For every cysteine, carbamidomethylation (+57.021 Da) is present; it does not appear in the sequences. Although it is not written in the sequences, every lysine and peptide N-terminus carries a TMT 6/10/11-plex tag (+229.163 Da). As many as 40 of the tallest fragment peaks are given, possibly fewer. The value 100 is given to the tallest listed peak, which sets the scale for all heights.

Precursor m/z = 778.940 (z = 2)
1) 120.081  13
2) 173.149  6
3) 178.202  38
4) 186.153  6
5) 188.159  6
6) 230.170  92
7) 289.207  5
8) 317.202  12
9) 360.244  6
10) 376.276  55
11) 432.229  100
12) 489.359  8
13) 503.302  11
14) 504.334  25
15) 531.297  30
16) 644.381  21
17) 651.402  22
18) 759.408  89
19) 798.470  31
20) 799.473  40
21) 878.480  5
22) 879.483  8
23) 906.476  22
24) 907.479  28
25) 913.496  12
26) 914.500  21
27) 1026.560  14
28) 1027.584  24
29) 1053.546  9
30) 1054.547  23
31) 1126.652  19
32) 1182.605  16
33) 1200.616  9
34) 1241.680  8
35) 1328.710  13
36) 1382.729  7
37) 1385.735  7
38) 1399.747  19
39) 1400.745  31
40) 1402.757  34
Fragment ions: 432.229 b2 | 230.170 whole tag | 759.408 b5 | 376.276 y1 | 798.470 y4 | 531.297 b3 | 504.334 y2 | 906.476 b6 | 651.402 y3 | 644.381 b4 | 120.081 immonium F | 913.496 y5 | 317.202 b1 | 503.302 a3 | 1053.546 b7 | 878.480 a6 | 289.207 a1
Suggested sequence: SDVLDFFQK (99%)
PTMs: only the fixed ones
Formula: C67[13C]8H115N13[15N]2O20
Monoisotopic mass: 1555.8652 Da
Explained intensity: 59%
Bonds covered: 8 of 8
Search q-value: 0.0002
Protein match: Kynurenine 3-monooxygenase (Kmo, Q91WN4)
Taxon: Mus musculus
Neutral mass: 1555.865 Da
Residues the ladder does not order: none

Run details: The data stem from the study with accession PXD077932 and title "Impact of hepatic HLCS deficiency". Biological source: Mus musculus. Recorded for this sample: run type: fraction series; material: liver; genotype: Hlcs floxed; time: 24 h fasted; tmt mix: eGFP-injected control and iCre-injected Hlcs liver knockout; fraction: 11. The digest was prepared with trypsin. Measured on Orbitrap Fusion Lumos (HCD).